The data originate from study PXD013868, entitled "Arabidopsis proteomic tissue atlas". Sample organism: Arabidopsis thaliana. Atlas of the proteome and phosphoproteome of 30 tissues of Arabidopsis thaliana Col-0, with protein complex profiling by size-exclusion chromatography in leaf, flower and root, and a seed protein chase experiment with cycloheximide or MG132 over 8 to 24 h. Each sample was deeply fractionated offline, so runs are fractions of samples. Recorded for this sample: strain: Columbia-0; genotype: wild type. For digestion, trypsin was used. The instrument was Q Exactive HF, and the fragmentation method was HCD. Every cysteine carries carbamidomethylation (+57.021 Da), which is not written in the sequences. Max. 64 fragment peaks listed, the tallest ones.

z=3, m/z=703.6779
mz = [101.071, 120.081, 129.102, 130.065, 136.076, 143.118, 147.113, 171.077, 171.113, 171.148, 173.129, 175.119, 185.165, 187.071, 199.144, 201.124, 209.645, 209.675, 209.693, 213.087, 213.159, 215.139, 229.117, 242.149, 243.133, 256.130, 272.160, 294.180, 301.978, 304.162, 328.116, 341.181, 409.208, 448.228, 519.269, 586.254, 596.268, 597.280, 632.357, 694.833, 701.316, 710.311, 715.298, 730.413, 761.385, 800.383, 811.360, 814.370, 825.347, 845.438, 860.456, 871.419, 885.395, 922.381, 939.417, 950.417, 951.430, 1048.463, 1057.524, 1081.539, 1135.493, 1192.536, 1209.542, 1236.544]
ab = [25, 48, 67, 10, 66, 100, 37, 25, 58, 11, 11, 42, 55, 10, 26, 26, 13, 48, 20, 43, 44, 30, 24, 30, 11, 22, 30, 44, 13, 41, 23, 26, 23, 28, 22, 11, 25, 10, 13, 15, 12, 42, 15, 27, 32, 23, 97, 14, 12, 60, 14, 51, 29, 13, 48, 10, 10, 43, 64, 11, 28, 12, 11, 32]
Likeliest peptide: KLEM(+15.99)LVDPDLQTNYEER
Match confidence: high
Competing matches: none
Measured neutral mass: 2108.012 Da
Residues whose order the peaks leave open: K1-V6, P8-D9, Y14-E15
Labelled peaks:
175.119 y1
304.162 y2
596.268 y4
710.311 y5
811.360 y6
939.417 y7
730.413 b6
845.438 b7
1057.524 b9
328.116 internal DPD
101.071 immonium Q
136.076 immonium Y